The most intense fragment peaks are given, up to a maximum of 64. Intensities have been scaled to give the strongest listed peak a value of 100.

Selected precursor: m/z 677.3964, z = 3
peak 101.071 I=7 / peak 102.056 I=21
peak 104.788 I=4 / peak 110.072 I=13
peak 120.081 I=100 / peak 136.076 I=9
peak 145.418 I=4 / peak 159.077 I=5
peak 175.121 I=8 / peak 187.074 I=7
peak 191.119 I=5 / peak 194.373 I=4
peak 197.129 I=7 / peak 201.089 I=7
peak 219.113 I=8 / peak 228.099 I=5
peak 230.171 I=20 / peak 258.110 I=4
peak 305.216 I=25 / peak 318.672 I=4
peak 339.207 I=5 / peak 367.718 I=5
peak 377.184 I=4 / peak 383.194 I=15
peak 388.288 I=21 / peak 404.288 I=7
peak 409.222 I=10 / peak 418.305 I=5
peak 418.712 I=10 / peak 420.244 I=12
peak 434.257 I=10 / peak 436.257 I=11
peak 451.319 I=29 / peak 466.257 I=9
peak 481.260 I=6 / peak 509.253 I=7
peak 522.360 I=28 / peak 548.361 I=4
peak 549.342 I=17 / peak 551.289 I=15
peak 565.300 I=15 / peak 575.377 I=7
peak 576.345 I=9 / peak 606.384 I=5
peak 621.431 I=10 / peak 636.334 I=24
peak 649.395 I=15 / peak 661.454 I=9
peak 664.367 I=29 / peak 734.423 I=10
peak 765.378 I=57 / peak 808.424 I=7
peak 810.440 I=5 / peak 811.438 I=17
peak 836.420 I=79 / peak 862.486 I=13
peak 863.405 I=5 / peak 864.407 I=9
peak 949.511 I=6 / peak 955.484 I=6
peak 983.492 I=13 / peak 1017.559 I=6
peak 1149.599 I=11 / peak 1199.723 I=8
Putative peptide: (+304.21)-MLQGQSAELFVAK(+304.21) (confidence 0.99)
PTMs: a TMTpro tag on the N-terminus and a TMTpro tag on K13
Mass error: +7.2 ppm
Intensity explained: 36%
Protein match: U3 small nucleolar RNA-associated protein 6 homolog (Utp6, Q8VCY6)
Protein positions: 577-589
Measured neutral mass: 2029.167 Da
Residues the ladder does not order: Q3-G4, A7-E8, L9-F10
Fragment matches: [(101.07, "immonium Q"), (102.06, "immonium E"), (120.08, "immonium F"), (305.22, "cleaved tag"), (436.26, "b1+"), (451.32, "y1+"), (522.36, "y2+"), (549.34, "b2+"), (576.35, "y8-NH3++"), (621.43, "y3+"), (649.40, "a3+"), (734.42, "b4+"), (862.49, "b5+"), (949.51, "b6+"), (1149.60, "b8+")]

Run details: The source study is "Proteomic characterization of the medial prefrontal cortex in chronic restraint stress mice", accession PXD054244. Material from Mus musculus was analysed. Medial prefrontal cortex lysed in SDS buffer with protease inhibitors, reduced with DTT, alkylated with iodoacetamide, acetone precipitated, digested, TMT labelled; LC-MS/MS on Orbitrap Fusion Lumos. Recorded for this sample: material: medial prefrontal cortex. The digesting enzyme was trypsin. The mass spectrometer was Orbitrap Fusion Lumos.